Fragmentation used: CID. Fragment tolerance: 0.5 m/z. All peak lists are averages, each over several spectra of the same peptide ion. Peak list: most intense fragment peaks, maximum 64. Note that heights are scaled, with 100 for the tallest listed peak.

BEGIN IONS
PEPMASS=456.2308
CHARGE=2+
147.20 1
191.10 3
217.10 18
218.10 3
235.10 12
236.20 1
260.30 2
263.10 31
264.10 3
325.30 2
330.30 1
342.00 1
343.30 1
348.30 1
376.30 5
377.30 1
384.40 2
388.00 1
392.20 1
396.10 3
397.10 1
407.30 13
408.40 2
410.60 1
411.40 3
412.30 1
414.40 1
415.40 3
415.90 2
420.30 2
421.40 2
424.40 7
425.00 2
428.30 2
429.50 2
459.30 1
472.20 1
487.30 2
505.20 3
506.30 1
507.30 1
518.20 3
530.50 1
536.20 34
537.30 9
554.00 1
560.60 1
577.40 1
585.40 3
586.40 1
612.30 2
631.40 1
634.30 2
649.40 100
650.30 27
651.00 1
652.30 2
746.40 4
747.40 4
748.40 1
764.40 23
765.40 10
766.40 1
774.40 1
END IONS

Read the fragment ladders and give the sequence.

Given a precursor m/z of 456.2308 and a charge of 2+, the neutral mass equals 910.447 Da.

Stepping through the y ions from the C-terminus, beginning from water plus a proton (19.018):
y2 260.30: +241.28 = tentatively K/Q + L/I, order unknown
y3 407.30: +147.00 = a gap consistent with F, or M(+15.99)
y4 536.20: +128.90 = E
y5 649.40: +113.20 = L/I
y6 764.40: +115.00 = D
Remainder from the last y ion to MH+: 147.05 = F

b series read N-terminus first; origin at a proton (1.007):
b2 263.10: +262.09 = tentatively D + F, or D + M(+15.99), or M + M, or V + Y, order unknown
b3 376.30: +113.20 = L/I
b4 505.20: +128.90 = E
b6 765.40: +260.20 = tentatively E + M, or F + L/I, or L/I + M(+15.99), or P + Y, order unknown
Taking water and the last b ion from MH+ leaves 128.04 = K/Q

From b 765.40, y 260.30 and the neutral mass: 113.24 = L/I

Putting the steps together: FDLE<gap 147.00>L(K/Q). This is not a full sequence. L is written for L/I.

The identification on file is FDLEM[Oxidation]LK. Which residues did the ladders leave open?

147.00: M[Oxidation], 147.035 by calculation
The whole peptide comes to 910.447 Da, against 910.447 measured.

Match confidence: high
Fragment matches:
- y5, 649.40
- y4, 536.20
- b2, 263.10
- y5 13C, 650.30
- y6, 764.40
- y3, 407.30
- a2, 235.10
- b6, 765.40
- y4 13C, 537.30
- b3, 376.30
- y6-H2O, 746.40
- y4-H2O, 518.20
- b4, 505.20
- y3 13C, 408.40
- y5 2+, 325.30
- y2, 260.30
- b3 13C, 377.30
- b4 13C, 506.30
- b6 13C, 766.40